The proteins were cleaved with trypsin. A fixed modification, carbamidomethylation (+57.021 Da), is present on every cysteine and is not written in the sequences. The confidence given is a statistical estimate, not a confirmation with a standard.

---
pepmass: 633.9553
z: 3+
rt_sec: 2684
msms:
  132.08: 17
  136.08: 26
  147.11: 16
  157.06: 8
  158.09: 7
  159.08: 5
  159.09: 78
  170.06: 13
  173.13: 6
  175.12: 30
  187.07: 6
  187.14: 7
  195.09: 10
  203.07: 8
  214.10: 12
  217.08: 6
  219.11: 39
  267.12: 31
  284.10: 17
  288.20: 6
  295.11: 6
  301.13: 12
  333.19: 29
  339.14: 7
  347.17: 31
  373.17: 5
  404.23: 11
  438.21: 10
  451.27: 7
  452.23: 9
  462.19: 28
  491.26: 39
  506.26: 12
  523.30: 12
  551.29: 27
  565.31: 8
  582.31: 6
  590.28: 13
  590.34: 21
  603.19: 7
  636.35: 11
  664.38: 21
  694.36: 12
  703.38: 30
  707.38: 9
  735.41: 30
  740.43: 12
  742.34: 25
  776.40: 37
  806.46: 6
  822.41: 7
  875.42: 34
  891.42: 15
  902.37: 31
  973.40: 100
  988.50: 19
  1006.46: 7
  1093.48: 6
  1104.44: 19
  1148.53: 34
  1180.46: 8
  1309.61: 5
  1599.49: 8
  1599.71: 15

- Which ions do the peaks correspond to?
  158.09 -> y1-NH3; 159.09 -> imm. W; 175.12 -> y1; 284.10 -> b2-NH3; 301.13 -> b2; 347.17 -> y3; 438.21 -> y8²⁺; 462.19 -> y4; 590.28 -> y5; 703.38 -> y6; 875.42 -> y8; 988.50 -> y9; 1148.53 -> y10; 1180.46 -> b10-NH3

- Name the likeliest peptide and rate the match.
  WNAWGHCIGDIKDGDR, 0.99
Likely co-fragmented peptide: VSNHLLAASDDGEVSAWK (3+, m/z 633.65): 147.11 -> y1; 333.19 -> y2; 404.23 -> y3; 491.26 -> y4; 551.29 -> b5; 664.38 -> b6; 735.41 -> b7; 776.40 -> y7; 806.46 -> b8; 891.42 -> y8; 1093.48 -> y10